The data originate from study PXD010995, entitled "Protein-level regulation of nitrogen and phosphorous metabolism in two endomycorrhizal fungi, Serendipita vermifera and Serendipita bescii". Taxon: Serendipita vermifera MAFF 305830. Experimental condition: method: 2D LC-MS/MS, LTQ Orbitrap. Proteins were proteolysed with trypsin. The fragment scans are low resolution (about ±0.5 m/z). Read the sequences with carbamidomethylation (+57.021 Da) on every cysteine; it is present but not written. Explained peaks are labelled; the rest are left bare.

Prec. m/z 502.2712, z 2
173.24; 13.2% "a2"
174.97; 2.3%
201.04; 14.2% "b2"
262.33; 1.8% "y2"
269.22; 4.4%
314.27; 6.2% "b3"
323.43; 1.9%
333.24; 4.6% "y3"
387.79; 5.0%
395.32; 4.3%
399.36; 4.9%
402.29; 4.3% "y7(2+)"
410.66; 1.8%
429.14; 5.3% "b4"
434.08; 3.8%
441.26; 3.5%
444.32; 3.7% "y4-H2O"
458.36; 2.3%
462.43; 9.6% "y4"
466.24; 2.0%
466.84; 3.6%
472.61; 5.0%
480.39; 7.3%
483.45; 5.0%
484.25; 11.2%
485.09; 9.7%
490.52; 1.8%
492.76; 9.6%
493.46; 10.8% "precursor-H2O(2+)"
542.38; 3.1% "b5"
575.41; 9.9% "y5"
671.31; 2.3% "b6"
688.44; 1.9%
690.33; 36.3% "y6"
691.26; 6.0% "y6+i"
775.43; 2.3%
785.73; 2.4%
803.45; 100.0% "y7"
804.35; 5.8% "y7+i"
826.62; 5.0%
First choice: SLIDIEADK 99%
Modifications: none
Formula: C43H74N10O17
Monoisotopic mass: 1002.5233 Da
Mass error: +4.5 ppm
Intensity explained: 70%
Cleavages seen: 6 of 8
Protein: Glyoxal oxidase (M408DRAFT_77965, A0A0C3AT25)
Position in protein: 324-332
Protein's organism: Serendipita vermifera